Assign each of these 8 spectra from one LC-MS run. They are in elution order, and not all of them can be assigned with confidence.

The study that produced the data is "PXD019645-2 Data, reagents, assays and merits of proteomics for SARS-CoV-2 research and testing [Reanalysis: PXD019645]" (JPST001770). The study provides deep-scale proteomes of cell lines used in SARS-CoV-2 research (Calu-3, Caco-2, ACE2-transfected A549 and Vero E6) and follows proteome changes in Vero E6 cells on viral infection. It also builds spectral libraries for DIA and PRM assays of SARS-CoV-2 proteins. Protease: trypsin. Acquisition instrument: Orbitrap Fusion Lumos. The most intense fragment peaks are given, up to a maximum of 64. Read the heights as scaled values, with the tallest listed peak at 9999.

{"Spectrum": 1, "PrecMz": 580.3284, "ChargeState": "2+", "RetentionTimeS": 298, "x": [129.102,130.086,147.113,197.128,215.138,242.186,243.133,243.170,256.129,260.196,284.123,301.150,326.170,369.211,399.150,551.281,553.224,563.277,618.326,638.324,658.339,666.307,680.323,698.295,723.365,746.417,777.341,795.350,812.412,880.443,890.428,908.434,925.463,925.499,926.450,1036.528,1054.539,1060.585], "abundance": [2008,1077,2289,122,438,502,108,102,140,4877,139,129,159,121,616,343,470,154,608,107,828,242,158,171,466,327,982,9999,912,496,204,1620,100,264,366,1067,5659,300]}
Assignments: 147.113 y1+ +K; 618.326 y5+; 746.417 y6+ +K; 1060.585 y9+ +SNI; 301.150 b3+ +VSN; 129.102 y1-H2O+; 130.086 y1-NH3+; 284.123 b3-NH3+
Interpretation: VSNIKPLC[Carbamidomethyl]TK
Est. probability: 90%

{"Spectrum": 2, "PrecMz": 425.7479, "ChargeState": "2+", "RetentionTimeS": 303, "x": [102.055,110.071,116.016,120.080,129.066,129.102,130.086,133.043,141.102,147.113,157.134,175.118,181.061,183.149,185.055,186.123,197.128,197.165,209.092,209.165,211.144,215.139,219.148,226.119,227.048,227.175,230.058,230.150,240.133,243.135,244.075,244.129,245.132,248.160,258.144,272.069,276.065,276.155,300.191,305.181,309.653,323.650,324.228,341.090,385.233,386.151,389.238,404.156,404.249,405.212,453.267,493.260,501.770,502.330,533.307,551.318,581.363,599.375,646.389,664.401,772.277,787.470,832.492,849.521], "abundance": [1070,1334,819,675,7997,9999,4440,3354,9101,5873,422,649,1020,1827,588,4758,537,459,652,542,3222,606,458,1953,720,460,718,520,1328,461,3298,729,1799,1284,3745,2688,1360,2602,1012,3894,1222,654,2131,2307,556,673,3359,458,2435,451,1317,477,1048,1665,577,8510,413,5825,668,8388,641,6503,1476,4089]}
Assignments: nothing assigned
Interpretation: unassigned

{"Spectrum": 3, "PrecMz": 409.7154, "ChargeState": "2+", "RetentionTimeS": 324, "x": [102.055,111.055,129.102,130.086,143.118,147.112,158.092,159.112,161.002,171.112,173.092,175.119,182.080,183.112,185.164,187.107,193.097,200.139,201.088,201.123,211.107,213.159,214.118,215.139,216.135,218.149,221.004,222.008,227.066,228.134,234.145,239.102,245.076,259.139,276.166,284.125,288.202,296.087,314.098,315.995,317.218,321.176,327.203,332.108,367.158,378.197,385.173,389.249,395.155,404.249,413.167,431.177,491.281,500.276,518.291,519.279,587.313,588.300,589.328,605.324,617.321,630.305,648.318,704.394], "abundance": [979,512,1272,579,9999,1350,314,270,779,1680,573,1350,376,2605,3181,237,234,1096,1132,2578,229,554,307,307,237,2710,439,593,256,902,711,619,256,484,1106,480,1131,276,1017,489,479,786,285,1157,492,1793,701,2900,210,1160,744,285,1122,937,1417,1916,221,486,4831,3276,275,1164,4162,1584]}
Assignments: 147.112 y1+ +K; 218.149 y2+ +A; 317.218 y3+ +V; 404.249 y4+ +S; 519.279 y5+ +D; 648.318 y6+ +E; 171.112 b2+ +GL; 129.102 y1-H2O+; 130.086 y1-NH3+; 200.139 y2-H2O+; 201.123 y2-NH3+; 630.305 y6-H2O+; 143.118 a2+; 314.098 EDS-H2O internal; 332.108 EDS internal; 431.177 EDSV internal; 102.055 Imm-E
Interpretation: GLEDSVAK
Est. probability: 98%

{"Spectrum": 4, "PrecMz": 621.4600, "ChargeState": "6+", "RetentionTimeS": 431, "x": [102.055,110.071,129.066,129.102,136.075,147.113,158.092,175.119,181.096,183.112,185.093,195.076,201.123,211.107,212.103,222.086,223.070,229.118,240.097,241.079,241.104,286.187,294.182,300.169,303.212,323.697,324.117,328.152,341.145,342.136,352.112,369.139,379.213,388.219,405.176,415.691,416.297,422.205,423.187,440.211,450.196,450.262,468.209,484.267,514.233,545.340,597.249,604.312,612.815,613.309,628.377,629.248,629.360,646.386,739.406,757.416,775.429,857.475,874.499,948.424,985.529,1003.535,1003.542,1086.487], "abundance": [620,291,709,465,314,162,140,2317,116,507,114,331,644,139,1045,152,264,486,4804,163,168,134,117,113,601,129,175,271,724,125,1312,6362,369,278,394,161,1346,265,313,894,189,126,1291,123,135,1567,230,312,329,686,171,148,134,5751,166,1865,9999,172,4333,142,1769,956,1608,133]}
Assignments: nothing assigned
Interpretation: not identified

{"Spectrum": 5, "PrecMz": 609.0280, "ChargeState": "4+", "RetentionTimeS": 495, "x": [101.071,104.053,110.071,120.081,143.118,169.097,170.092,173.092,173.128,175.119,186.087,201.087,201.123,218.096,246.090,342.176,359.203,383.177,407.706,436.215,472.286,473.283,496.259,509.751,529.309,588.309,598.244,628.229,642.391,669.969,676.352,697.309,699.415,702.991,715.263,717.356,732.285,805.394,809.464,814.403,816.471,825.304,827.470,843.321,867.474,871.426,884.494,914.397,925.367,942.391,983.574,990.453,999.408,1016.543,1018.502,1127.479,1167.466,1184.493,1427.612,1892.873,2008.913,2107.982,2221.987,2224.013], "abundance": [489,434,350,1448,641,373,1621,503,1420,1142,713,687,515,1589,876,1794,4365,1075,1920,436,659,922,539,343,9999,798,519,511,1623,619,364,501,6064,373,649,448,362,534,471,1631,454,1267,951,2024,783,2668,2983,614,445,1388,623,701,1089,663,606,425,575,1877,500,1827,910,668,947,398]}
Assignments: nothing assigned
Interpretation: unknown

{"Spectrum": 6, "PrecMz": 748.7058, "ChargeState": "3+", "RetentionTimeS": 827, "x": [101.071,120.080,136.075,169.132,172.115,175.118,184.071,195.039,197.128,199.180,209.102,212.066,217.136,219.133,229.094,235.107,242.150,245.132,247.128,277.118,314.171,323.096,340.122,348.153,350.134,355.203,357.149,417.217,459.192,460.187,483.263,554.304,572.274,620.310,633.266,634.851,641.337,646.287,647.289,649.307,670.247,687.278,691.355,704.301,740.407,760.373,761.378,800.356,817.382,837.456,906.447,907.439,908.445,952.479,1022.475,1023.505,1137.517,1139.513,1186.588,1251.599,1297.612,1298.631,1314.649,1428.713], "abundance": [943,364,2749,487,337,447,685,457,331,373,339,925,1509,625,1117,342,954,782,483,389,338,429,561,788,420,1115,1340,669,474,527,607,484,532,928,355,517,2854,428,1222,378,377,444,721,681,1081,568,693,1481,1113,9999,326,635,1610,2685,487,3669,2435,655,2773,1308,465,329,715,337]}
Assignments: nothing assigned
Interpretation: no reliable match

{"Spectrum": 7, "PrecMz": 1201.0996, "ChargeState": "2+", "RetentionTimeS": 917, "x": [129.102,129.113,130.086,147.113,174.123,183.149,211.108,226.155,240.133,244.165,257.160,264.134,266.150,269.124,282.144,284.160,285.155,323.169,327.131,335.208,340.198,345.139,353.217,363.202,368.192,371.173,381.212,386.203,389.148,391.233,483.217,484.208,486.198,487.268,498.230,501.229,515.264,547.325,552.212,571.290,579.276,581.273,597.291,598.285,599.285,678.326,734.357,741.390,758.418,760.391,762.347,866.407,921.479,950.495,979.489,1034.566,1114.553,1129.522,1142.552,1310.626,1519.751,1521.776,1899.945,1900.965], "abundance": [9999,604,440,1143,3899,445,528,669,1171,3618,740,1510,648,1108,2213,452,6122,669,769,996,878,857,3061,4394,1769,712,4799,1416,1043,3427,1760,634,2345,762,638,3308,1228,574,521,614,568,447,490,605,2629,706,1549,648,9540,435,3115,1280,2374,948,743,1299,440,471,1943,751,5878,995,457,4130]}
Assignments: nothing assigned
Interpretation: none found

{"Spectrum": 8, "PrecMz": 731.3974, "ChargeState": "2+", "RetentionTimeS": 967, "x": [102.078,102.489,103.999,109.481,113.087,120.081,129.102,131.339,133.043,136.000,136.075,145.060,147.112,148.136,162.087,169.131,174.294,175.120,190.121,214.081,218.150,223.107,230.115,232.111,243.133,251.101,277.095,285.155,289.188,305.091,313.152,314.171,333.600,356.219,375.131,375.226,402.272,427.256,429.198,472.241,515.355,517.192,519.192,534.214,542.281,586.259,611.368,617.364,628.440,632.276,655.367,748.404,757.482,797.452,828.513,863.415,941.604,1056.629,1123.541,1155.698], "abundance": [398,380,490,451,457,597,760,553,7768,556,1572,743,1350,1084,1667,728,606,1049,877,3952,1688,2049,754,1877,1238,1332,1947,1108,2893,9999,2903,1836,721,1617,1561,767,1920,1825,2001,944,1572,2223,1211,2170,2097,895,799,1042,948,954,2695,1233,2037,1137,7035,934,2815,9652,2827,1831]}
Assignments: nothing assigned
Interpretation: unknown